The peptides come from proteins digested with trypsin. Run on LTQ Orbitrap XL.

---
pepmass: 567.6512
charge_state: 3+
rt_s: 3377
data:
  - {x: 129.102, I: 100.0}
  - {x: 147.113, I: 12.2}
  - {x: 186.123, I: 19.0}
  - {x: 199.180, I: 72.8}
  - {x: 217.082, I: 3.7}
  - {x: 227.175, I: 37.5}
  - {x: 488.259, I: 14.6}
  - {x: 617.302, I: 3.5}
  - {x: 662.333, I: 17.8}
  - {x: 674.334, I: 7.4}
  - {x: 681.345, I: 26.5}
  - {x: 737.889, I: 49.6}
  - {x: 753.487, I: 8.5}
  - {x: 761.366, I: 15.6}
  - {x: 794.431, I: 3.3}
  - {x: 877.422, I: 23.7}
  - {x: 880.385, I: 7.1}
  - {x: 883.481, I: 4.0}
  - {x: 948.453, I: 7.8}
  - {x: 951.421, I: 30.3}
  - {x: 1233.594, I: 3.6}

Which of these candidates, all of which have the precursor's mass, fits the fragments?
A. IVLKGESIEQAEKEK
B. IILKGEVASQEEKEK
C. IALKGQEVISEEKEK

B, that is, IILKGEVASQEEKEK.

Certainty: near certain, 99%
Peak annotations:
m/z 147.113: y1
m/z 662.333: y5
m/z 877.422: y7
m/z 948.453: y8
m/z 1233.594: y11
m/z 617.302: y11++
m/z 681.345: y12++
m/z 737.889: y13++
m/z 794.431: y14++
m/z 227.175: b2
m/z 753.487: b7
m/z 129.102: y1-H2O
m/z 199.180: a2
m/z 186.123: KG internal